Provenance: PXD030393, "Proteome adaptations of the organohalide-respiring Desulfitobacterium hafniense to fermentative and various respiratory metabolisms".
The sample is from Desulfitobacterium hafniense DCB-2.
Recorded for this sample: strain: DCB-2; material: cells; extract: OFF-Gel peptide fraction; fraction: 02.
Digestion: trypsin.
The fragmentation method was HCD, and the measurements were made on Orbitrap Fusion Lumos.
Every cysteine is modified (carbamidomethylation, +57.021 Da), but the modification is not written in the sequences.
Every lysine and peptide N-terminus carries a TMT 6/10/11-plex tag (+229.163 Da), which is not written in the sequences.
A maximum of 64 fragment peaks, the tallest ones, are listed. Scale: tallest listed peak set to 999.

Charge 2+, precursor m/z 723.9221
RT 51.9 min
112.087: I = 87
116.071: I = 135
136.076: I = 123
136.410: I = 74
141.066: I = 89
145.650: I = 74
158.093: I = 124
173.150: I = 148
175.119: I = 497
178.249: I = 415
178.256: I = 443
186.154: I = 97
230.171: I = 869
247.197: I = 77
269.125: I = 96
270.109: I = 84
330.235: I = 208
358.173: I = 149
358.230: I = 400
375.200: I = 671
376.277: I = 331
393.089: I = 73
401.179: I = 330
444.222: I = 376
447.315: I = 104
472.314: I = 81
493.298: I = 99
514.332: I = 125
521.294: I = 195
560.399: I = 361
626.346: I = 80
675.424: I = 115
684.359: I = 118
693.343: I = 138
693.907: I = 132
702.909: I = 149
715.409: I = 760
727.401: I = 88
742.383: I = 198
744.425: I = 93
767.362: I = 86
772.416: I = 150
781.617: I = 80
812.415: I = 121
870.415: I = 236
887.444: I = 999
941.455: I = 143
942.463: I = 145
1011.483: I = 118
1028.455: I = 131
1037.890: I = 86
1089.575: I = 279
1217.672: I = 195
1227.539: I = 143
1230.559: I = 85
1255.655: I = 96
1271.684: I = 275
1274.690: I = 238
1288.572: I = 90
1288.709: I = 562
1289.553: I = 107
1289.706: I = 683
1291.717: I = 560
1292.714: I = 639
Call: QREEDLAK
Chance of being right: 99%
Alternative assignments: none found
PTMs: only the fixed ones
Mass error: +3.6 ppm
Protein: Peptidase M23 (Dhaf_4740, B8FYY3)
Protein positions: 101-108
Measured neutral mass: 1445.830 Da
Order not shown by the fragments: none
Identified fragments:
887.444  b5
230.171  intact tag
715.409  prec-NH3 2+
358.230  b1
444.222  b5 2+
560.399  y3
376.277  y1
870.415  b5-NH3
330.235  a1
772.416  b4
514.332  b2
675.424  y4
447.315  y2
744.425  a4
112.087  Imm-R-NH3
626.346  b3-NH3